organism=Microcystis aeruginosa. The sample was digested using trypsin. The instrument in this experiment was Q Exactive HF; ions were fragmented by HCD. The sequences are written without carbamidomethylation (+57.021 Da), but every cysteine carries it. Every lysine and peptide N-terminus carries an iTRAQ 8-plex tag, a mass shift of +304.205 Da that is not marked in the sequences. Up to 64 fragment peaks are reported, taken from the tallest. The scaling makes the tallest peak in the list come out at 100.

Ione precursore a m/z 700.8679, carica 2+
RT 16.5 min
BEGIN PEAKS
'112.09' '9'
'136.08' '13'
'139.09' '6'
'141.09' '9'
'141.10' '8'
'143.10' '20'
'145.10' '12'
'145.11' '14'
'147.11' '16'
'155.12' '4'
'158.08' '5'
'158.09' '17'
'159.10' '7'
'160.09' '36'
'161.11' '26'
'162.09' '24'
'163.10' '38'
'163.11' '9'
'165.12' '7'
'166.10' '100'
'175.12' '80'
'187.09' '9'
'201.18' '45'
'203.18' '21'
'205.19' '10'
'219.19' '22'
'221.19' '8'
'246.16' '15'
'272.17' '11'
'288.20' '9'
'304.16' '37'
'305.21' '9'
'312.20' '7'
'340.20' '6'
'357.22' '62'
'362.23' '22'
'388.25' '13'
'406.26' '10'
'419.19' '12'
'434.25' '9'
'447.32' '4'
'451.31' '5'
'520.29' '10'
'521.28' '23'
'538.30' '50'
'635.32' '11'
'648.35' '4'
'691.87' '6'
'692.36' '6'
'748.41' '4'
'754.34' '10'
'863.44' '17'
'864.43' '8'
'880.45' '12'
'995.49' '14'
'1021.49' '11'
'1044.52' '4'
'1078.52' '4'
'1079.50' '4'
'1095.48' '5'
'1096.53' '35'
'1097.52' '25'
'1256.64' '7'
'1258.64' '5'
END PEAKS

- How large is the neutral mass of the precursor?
  Taking the proton mass 1.00728 off the m/z and then multiplying by 2 gives 1399.721 Da.

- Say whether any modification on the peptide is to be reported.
  None.

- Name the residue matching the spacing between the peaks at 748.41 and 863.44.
  For a gap of 115.03, the match is aspartate (D), with residue mass 115.03.

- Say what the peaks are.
  Imm-R-NH3 at 112.09, Imm-Y at 136.08, y1-NH3 at 158.09, y1 at 175.12, y2 at 288.20, tag ion at 305.21, y3-H2O at 357.22, b1 at 406.26, y4-H2O at 520.29, b2 at 521.28, y4 at 538.30, b3 at 635.32, prec-H2O(2+) at 691.87, prec-NH3(2+) at 692.36, b4 at 748.41, b5 at 863.44, y7 at 880.45, y8 at 995.49, b7-NH3 at 1096.53

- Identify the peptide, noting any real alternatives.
  TDNLDYSIR (99%)

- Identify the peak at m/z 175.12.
  That's y1 at m/z 175.12, in other words the last residue (R), charge 1+.

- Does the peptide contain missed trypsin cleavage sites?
  Missed cleavages: none.

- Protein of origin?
  Phycobilisome small rod linker polypeptide (cpcD, B0JT34), residues 26 to 34.